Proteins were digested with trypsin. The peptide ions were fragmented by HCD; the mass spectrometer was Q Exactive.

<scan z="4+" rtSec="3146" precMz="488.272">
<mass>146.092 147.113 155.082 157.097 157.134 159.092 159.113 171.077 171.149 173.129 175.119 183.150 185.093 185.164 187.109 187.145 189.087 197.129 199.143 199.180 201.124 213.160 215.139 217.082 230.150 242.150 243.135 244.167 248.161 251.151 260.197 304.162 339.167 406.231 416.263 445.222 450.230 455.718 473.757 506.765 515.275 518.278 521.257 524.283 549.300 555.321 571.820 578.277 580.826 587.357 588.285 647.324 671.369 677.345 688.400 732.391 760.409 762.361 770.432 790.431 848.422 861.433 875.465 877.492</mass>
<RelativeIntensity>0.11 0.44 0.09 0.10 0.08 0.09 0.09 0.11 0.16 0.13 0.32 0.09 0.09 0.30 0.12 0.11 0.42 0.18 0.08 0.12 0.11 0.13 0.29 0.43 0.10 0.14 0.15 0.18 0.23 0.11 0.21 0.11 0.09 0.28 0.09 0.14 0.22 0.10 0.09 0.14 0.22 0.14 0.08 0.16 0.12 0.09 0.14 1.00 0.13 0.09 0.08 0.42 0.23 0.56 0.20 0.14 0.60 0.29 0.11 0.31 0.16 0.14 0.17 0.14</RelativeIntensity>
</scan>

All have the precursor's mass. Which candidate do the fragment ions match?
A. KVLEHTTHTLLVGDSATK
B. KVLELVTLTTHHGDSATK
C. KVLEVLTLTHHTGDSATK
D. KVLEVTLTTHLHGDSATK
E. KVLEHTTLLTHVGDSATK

A. Matches among the b and y ions: 10 for A, 5 for B, 5 for C, 5 for D and 6 for E.

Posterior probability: 0.99
Ions assigned: 147.113 y1+; 230.150 y2-H2O+; 248.161 y2+; 406.231 y4+; 473.757 b8++; 515.275 b9-H2O++; 521.257 y5+; 524.283 b9++; 571.820 b10-H2O++; 578.277 y6+; 580.826 b10++; 677.345 y7+; 790.431 y8+